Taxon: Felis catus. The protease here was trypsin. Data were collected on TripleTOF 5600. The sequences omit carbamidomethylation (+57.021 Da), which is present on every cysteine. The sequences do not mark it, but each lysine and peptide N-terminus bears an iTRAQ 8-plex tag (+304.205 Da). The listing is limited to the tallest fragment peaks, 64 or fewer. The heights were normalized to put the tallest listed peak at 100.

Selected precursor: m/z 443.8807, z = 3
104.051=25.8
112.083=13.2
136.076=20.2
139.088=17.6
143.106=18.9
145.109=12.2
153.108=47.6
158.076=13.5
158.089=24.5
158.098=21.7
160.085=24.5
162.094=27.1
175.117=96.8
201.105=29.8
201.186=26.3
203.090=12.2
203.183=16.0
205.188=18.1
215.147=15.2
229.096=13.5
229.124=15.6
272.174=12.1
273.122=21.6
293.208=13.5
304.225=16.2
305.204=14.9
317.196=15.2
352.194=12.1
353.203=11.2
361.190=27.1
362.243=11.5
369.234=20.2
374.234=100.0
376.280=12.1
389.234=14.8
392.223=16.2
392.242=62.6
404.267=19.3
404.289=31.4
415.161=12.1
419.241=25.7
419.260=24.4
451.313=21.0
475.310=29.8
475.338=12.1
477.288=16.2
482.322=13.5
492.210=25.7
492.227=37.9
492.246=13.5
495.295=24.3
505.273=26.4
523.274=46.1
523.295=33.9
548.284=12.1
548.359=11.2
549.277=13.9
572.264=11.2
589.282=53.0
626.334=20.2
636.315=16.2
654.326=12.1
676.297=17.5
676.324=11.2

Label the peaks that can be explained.
mz,ion
175.117,y1 +R
492.227,y4 +MAD
589.282,y5 +P
676.297,y6 +S
392.242,b1 +S
523.295,b2 +M
654.326,b3 +M
273.122,y2-NH3
505.273,b2-H2O
636.315,b3-H2O
495.295,a2
626.334,a3
104.051,Imm-M

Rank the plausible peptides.
SMMSPMADR
ID confidence: 0.98

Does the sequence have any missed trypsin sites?
No, none.